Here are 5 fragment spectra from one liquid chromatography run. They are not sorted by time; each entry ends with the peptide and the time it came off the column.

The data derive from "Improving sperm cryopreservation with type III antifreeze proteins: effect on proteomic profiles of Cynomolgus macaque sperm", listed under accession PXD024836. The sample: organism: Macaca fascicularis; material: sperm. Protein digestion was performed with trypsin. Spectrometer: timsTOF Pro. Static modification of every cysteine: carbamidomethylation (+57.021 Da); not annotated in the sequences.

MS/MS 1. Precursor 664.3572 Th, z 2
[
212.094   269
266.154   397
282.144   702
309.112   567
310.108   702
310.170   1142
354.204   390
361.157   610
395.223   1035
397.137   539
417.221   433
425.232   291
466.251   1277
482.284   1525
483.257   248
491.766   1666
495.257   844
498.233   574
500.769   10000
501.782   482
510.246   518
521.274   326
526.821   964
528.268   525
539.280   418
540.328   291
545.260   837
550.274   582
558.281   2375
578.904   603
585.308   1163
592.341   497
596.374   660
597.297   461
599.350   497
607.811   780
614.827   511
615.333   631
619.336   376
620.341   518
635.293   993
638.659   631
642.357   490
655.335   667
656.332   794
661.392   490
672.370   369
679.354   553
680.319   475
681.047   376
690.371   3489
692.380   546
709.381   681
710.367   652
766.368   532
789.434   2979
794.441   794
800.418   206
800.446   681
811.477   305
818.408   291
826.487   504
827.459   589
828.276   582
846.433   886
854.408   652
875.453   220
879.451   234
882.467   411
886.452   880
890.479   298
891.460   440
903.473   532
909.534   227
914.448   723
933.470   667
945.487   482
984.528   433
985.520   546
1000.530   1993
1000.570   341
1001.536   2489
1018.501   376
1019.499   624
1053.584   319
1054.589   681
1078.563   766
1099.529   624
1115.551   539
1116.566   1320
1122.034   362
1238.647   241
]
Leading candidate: VLDPNVAHHLGR, probability 0.99
What each peak is:
y9++ 500.769
y6 690.371
y7 789.434
y9 isotope 1001.536
y10++ 558.281
y9 1000.530
y4 482.284
b3-H2O 310.170
y7++ 395.223
b8 846.433
y8-NH3 886.452
b10-H2O 1078.563
b7 709.381
y11++ isotope 615.333
y10 1115.551
y8 903.473
b6-H2O 620.341
y11++ 614.827
b5 539.280
y5 619.336
b5-H2O 521.274
b4 425.232
b9-H2O++ 483.257
Recorded at 23.7 min

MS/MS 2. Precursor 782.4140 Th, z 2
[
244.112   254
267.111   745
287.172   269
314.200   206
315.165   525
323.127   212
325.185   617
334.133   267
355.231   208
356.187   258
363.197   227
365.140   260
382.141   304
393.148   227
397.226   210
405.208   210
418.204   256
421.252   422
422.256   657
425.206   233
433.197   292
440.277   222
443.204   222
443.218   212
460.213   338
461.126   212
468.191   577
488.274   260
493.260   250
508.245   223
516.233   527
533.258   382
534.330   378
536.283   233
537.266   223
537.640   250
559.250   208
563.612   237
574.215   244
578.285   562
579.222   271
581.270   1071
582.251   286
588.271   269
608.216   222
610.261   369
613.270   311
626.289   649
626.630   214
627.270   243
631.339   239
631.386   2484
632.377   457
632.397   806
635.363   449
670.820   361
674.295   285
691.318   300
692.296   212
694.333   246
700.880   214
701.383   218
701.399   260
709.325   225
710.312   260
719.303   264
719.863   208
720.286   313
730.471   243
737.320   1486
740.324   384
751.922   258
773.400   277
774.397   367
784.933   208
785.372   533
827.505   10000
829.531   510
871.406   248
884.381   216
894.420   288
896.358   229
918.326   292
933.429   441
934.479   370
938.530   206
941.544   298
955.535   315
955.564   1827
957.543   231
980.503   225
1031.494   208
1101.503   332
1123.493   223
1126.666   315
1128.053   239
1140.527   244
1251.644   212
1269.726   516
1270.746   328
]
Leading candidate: YMSGGLQPVPIVFR, probability 0.99
What each peak is:
y7 827.505
y5 631.386
y8 955.564
b7 737.320
a2 267.111
int QPV 325.185
int SGGL 315.165
y12 1269.726
y12++ 635.363
y3 421.252
y4 534.330
b3 382.141
int GGLQ 356.187
a7 709.325
y13++ isotope 701.383
y13++ 700.880
y8-NH3 938.530
Recorded at 58.1 min

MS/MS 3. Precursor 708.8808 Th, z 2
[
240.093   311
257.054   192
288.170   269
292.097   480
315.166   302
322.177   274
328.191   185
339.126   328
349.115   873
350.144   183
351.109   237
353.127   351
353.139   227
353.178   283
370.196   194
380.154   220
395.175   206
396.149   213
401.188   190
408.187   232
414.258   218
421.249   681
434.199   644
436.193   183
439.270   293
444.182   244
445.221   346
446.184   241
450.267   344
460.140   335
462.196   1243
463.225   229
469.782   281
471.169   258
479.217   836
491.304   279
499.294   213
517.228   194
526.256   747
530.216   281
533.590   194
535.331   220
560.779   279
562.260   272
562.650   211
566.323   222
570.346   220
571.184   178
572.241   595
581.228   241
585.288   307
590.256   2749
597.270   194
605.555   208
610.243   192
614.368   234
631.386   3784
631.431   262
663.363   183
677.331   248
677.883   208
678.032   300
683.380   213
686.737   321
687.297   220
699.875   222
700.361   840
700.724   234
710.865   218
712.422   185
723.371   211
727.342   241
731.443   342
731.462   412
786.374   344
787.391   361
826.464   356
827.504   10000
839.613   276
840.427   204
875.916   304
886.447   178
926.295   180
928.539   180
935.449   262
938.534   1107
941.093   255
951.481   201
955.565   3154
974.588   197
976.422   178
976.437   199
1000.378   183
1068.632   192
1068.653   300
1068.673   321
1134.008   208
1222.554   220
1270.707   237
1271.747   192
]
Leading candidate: M(ox)SGGLQPVPIVFR, probability 0.99
What each peak is:
y7 827.504
y5 631.386
y8 955.565
b6 590.256
b5 462.196
y8-NH3 938.534
b4 349.115
prec-NH3++ 700.361
b6-CH4SO 526.256
y3 421.249
b6-H2O 572.241
b3 292.097
b8 786.374
int SGGL 315.166
y9 1068.653
a6 562.260
b5-H2O 444.182
y5-NH3 614.368
prec-H2O++ 699.875
b7 687.297
y7++ 414.258
Recorded at 49.9 min

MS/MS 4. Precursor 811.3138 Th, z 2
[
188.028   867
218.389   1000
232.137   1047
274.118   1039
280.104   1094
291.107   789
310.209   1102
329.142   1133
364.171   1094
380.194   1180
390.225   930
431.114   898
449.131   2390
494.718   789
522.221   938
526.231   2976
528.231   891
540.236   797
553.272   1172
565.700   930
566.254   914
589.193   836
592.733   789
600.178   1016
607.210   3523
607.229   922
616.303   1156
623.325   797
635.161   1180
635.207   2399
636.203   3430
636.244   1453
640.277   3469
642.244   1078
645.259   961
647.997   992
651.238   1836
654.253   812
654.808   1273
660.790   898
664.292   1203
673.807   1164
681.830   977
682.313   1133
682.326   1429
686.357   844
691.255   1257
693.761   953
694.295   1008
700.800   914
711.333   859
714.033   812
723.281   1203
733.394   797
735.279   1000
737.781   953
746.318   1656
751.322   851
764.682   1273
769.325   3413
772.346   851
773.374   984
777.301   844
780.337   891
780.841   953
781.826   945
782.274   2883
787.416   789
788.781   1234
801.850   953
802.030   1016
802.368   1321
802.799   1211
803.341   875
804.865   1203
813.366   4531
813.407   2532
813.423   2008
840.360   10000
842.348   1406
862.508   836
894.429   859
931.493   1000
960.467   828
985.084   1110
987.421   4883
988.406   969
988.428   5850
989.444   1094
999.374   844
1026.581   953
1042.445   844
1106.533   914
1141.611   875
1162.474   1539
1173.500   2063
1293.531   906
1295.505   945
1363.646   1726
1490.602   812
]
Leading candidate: MDSDWFAENYMGR, probability 0.99
What each peak is:
y7 840.360
y8 isotope 988.428
y8 987.421
a5 607.210
y5 640.277
y6 769.325
y4 526.231
b6 782.274
b5 635.207
b4 449.131
y9 1173.500
y10-NH3++ 636.244
prec-NH3++ 802.799
y2 232.137
b4-H2O 431.114
y6-H2O 751.322
y12 1490.602
Recorded at 52.7 min

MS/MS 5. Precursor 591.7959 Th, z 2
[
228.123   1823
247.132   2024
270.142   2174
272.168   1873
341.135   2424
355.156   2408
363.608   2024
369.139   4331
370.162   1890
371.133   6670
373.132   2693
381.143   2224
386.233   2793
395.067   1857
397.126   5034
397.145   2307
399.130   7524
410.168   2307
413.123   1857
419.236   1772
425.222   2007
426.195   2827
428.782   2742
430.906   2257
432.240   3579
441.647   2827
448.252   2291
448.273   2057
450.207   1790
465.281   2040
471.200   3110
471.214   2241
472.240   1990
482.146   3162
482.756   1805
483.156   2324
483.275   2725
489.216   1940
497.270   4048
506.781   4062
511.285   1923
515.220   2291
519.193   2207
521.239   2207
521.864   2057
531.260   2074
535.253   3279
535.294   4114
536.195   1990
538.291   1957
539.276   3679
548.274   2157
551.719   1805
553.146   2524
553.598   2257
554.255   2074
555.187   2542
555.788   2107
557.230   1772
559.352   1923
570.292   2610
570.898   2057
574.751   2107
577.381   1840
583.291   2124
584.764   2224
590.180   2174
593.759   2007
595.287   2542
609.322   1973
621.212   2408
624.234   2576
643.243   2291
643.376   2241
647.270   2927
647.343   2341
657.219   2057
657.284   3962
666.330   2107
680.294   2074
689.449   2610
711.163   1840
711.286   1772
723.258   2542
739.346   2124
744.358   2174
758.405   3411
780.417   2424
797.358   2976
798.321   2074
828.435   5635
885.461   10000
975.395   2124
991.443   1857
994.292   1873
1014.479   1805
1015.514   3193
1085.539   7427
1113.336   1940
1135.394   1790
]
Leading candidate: PAEGALEEAPAK, probability 0.98
What each peak is:
y9 885.461
y11 1085.539
y8 828.435
y5-H2O 497.270
b6 539.276
b8 797.358
b5 426.195
y4 386.233
b4 355.156
a3 270.142
prec-NH3++ 583.291
a6 511.285
Recorded at 49.2 min